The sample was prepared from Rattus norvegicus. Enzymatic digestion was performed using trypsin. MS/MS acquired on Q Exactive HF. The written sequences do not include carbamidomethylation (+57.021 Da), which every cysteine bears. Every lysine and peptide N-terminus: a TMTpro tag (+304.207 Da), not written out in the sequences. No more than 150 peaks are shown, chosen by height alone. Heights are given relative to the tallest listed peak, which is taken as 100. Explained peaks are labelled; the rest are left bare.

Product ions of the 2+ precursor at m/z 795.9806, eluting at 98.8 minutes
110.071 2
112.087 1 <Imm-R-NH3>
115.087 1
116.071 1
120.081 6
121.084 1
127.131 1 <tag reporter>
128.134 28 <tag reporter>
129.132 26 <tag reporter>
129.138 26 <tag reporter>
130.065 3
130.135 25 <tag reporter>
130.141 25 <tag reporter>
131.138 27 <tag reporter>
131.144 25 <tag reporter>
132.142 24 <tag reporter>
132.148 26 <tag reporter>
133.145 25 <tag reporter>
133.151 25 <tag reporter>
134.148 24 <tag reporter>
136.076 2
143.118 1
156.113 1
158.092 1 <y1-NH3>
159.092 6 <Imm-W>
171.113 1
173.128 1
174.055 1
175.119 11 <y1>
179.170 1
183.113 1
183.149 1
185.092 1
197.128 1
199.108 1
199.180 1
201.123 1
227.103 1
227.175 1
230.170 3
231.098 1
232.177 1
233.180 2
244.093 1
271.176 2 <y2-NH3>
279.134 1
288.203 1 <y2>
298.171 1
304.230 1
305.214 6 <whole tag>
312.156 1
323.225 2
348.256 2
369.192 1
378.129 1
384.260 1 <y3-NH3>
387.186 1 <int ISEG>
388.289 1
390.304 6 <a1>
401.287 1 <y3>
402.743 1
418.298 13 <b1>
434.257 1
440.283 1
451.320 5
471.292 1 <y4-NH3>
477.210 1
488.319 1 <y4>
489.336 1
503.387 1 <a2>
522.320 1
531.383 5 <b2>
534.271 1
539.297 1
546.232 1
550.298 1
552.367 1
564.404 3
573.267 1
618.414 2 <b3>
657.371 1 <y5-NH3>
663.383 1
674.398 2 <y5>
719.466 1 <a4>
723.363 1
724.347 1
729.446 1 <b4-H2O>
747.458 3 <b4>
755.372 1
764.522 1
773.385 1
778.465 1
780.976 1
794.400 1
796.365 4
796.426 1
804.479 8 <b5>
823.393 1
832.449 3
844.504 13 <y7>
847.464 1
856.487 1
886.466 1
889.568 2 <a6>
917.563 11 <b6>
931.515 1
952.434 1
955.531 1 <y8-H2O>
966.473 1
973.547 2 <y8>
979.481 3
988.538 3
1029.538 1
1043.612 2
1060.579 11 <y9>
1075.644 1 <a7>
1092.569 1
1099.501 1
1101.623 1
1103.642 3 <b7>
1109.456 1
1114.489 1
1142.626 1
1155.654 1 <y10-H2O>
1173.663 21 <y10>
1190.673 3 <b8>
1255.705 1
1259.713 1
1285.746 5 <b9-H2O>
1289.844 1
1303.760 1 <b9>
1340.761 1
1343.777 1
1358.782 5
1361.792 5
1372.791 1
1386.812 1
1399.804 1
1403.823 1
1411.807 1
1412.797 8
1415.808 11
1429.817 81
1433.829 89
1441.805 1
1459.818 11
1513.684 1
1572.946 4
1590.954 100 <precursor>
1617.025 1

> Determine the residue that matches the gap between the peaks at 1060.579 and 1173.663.
Here the gap is 113.084, a match for leucine or isoleucine (L/I) with its residue mass of 113.084.

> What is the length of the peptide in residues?
Number of residues: 11.

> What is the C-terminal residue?
Arginine (R)

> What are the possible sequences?
IISEGIWSLIR
Match confidence: firm